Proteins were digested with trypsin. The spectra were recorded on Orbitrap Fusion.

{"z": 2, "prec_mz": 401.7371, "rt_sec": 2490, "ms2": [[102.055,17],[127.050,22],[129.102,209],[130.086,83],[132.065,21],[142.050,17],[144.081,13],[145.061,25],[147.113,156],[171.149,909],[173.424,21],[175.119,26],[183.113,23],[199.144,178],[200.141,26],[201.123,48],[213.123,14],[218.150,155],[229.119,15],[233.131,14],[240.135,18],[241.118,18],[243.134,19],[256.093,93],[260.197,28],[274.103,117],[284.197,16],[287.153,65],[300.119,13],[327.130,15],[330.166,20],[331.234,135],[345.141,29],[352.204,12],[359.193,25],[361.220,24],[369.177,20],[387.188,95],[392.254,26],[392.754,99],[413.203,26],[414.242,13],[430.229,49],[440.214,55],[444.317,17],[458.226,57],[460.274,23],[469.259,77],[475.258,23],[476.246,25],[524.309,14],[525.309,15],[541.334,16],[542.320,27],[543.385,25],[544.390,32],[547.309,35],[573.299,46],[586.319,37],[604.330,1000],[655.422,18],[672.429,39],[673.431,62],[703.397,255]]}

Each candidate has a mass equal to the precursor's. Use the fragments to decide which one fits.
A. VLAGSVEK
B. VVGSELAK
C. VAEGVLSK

Best fit: B
The counts of b and y ions that match are 4 for A, 9 for B and 3 for C.

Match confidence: 0.99
What each peak is: 604.33 [y6], 171.15 [a2], 703.40 [y7], 129.10 [y1-H2O], 199.14 [b2], 147.11 [y1], 218.15 [y2], 331.23 [y3], 274.10 [int GSE], 387.19 [int GSEL], 256.09 [int GSE-H2O], 130.09 [y1-NH3], 201.12 [y2-NH3], 586.32 [y6-H2O], 547.31 [y5], 200.14 [y2-H2O], 145.06 [int GS], 460.27 [y4], 127.05 [int GS-H2O], 330.17 [int SEL], 243.13 [int EL], 102.06 [imm(E)], 352.20 [y7++]
Probably co-isolated: KEVIALK/2 at m/z 400.77, with 260.20 [y2], 444.32 [y4], 541.33 [b5], 543.39 [y5], 672.43 [y6]